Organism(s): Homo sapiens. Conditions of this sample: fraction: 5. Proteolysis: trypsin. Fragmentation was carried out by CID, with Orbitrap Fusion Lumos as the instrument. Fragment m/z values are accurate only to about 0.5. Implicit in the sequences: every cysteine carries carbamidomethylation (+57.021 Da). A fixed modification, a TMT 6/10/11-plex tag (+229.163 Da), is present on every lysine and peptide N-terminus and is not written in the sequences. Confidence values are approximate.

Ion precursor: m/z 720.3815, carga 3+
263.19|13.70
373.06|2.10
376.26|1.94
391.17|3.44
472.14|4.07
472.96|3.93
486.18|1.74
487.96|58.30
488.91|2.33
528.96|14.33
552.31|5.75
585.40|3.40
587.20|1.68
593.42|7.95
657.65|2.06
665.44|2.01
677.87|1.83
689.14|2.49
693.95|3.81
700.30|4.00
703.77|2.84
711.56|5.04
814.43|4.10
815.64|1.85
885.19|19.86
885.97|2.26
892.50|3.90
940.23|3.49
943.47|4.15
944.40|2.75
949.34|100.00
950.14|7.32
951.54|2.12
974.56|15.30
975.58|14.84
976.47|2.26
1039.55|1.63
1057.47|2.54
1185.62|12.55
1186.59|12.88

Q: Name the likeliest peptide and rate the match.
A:
#1 EVELNELEPEKQPM[Oxidation], 0.99

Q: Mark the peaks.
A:
| m/z | ion |
|---|---|
| 263.19 | y2 |
| 391.17 | y3 |
| 974.56 | y6 |
| 487.96 | y6^2 |
| 552.31 | y7^2 |
| 700.30 | b4 |
| 814.43 | b5 |
| 943.47 | b6 |
| 528.96 | b7^2 |
| 1185.62 | b8 |
| 593.42 | b8^2 |
| 885.19 | b11^2 |
| 949.34 | b12^2 |
| 373.06 | y3-H2O |
| 944.40 | b6 M+1 |

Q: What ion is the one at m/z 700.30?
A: At m/z 700.30: b4, corresponding to the first 4 residues (EVEL), charge 1+.

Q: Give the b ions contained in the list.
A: b4, b5, b6, b7, b8, b11 and b12.

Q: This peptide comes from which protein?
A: Amino acid transporter heavy chain SLC3A2 (SLC3A2, P08195), residues 112 to 125.

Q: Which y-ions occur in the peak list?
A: y2, y3, y6 and y7.